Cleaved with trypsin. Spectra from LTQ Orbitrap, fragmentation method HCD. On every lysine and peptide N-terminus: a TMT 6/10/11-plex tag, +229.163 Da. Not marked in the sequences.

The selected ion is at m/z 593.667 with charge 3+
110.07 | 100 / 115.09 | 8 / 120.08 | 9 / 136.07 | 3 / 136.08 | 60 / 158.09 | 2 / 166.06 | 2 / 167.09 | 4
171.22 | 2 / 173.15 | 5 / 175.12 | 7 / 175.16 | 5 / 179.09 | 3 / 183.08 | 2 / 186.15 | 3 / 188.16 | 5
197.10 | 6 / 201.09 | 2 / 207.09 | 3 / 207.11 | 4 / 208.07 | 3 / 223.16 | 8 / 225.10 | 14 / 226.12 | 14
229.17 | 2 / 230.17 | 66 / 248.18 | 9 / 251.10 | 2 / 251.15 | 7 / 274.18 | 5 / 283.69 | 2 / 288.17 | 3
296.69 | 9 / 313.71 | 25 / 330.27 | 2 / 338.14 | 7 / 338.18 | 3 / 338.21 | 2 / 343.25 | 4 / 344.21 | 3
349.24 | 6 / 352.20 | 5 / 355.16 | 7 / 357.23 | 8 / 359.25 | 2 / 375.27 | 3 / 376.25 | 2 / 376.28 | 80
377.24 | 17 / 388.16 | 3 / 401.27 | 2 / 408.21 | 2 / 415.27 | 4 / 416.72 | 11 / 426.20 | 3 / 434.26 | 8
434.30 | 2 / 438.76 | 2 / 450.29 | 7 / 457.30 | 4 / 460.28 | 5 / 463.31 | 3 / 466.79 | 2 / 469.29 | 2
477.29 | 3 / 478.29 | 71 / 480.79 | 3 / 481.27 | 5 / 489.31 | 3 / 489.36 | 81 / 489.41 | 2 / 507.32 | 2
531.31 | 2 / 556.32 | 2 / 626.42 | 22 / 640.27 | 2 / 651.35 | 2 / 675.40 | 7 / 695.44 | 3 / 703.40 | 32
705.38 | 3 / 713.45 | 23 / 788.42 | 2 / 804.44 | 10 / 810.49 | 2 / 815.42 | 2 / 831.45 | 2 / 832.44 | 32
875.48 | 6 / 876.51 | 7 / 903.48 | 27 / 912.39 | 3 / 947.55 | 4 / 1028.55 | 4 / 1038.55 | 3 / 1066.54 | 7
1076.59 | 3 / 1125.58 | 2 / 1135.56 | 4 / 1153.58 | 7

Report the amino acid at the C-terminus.
Residue: lysine (K).

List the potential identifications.
FTPQEAYSHLK (99%)

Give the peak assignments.
376.28: y1; 489.36: y2; 626.42: y3; 313.71: y3^2; 713.45: y4; 357.23: y4^2; 876.51: y5; 438.76: y5^2; 947.55: y6; 1076.59: y7; 651.35: y9^2; 377.24: b1; 478.29: b2; 703.40: b4; 832.44: b5; 903.48: b6; 1066.54: b7; 1153.58: b8; 359.25: y1-NH3; 695.44: y4-H2O; 460.28: b2-H2O; 815.42: b5-NH3; 1135.56: b8-H2O; 349.24: a1; 450.29: a2; 675.40: a4; 804.44: a5; 875.48: a6; 1038.55: a7; 1125.58: a8; 183.08: int EA-H2O; 197.10: int SH-CO; 201.09: int EA; 207.09: int SH-H2O; 223.16: int HL-CO; 225.10: int SH; 226.12: int PQ; 251.10: int YS; 251.15: int HL; 338.18: int SHL; 355.16: int PQE; 388.16: int YSH; 426.20: int PQEA; 110.07: imm(H); 120.08: imm(F); 136.08: imm(Y); 230.17: cleaved tag

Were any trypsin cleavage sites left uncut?
Count: 0.